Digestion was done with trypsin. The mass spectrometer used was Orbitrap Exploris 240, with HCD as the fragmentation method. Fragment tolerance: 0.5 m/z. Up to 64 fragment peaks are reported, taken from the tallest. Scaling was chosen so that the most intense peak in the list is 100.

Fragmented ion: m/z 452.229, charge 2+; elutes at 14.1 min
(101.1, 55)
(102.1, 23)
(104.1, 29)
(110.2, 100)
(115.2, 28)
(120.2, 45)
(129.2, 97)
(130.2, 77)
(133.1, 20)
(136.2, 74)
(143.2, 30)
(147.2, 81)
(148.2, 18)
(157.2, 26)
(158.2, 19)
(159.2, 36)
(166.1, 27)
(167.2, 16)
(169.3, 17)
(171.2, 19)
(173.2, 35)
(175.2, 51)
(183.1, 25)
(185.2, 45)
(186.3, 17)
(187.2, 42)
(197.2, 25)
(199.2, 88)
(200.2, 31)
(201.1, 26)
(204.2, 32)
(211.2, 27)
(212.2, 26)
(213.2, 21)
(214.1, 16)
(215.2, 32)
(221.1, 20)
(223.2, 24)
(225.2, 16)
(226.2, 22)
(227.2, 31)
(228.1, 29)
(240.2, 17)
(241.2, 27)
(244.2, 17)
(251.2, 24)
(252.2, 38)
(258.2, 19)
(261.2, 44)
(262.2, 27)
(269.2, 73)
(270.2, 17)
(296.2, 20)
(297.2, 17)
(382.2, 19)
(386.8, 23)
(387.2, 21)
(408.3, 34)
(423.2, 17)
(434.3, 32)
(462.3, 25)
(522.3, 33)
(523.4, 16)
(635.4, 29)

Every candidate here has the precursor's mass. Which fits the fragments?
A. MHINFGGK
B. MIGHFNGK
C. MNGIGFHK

MHINFGGK, choice A.

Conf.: high, 99%
Fragment ions: 147.2 = y1; 204.2 = y2; 261.2 = y3; 408.3 = y4; 522.3 = y5; 635.4 = y6; 386.8 = y7^2+; 269.2 = b2; 382.2 = b3; 244.2 = y3-NH3; 251.2 = b2-H2O; 241.2 = a2; 110.2 = immonium H; 120.2 = immonium F